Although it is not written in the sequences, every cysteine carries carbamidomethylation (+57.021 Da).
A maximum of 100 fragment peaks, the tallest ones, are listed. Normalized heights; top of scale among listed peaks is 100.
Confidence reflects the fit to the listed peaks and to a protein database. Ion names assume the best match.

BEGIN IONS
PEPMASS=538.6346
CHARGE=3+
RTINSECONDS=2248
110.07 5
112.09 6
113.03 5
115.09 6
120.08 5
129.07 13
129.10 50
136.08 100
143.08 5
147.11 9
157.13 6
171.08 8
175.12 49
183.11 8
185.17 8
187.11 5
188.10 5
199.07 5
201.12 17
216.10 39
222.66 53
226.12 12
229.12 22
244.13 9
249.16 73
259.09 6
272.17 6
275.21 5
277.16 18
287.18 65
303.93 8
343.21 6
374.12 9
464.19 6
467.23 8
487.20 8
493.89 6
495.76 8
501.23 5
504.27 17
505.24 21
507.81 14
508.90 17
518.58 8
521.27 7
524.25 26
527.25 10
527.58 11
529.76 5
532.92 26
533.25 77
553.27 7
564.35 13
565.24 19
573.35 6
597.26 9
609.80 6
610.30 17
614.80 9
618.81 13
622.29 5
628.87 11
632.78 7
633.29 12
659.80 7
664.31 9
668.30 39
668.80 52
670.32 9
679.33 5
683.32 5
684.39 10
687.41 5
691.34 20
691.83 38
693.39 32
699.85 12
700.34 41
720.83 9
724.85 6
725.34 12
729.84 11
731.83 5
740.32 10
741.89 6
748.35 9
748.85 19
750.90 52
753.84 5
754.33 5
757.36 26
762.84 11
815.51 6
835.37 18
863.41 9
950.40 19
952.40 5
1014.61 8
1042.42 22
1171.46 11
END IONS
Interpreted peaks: y_1-H2O = 129.10; y_1 = 147.11; a_2 = 201.12; b_2 = 229.12; y_2 = 275.21; b_4 = 487.20; y_9++ = 507.81; b_9++ = 521.27; y_10++ = 564.35; y_11++ = 628.87; y_12-H2O++ = 684.39; y_6 = 687.41; y_12++ = 693.39; y_13-H2O++ = 741.89; y_13++ = 750.90; y_7 = 815.51; y_9 = 1014.61
Proposed peptide: LDEEIAQKNNALKK, probable
PTMs: none
Mass error: +2.2 ppm
From protein: Myosin-11 (Myh11, O08638)
Residues: 1099-1112
Organism: Mus musculus
Stretches of unproven order: A6-Q7, N10-L12
Looks chimeric with: YLAADKDGNVTCER/3 at m/z 537.92, with y_1 = 175.12; b_2 = 277.16; y_3 = 464.19; y_4 = 565.24; y_5 = 664.31; y_7 = 835.37; y_8 = 950.40

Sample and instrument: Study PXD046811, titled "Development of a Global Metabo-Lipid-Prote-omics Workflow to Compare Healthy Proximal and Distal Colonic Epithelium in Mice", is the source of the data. The origin of the sample is Mus musculus. The proteins had been digested by trypsin. Instrument used: Q Exactive HF-X. Fragmentation used: HCD.